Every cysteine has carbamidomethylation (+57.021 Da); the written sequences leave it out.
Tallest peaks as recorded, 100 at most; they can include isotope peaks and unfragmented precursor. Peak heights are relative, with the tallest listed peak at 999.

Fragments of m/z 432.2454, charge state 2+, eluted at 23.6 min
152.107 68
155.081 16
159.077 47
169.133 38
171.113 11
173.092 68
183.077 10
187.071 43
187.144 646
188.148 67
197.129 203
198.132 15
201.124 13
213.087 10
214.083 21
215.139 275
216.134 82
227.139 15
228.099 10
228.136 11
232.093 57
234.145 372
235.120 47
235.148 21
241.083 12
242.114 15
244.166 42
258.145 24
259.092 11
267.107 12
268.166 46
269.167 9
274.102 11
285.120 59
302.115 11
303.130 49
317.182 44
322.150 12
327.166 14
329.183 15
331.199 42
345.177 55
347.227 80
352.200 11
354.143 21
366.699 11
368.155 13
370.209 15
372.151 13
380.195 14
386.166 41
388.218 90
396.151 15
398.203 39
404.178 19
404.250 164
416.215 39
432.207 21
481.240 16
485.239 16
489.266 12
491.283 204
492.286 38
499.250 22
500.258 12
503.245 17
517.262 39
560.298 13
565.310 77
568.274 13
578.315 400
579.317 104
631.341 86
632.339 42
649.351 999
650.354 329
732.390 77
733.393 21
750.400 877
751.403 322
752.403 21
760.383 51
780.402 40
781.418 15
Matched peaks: y2 +SK (234.145), y3 +L (347.227), y4 +G (404.250), y5 +S (491.283), y6 +S (578.315), y7 +A (649.351), y8 +T (750.400), b2 +IT (215.139), b6 (517.262), y2-H2O (216.134), y7-H2O (631.341), y8-H2O (732.390), y8-H2O++ (366.699), b2-H2O (197.129), b3-H2O (268.166), b6-H2O (499.250), a2 (187.144), a6 (489.266), internal-TA-H2O (155.081), internal-AS (159.077), internal-GL (171.113), internal-TA (173.092), internal-LS (201.124), internal-SSG-H2O (214.083), internal-SSG (232.093), internal-SGL (258.145), internal-ASSG (303.130), internal-SSGL (345.177), a2 M+1 (188.148), b2-H2O M+1 (198.132), y2 M+1 (235.148), b3-H2O M+1 (269.167), y5 M+1 (492.286), b6-H2O M+1 (500.258), y6 M+1 (579.317), y7-H2O M+1 (632.339), y7 M+1 (650.354), y8-H2O M+1 (733.393), y8 M+1 (751.403), y8 M+2 (752.403)
Likeliest peptide: ITASSGLSK [0.99]
Formula: C36H66N10O14
Mass error: +0.3 ppm
Backbone bonds with an ion: 7 of 8
Precursor neutral mass: 862.476 Da

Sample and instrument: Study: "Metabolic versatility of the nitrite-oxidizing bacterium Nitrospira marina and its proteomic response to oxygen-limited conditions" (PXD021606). The sample was sourced from Nitrospira marina Nb-295. Recorded for this sample: strain: Nb-295; material: cells. Protease used: trypsin. The mass spectrometer used for acquisition was Q Exactive.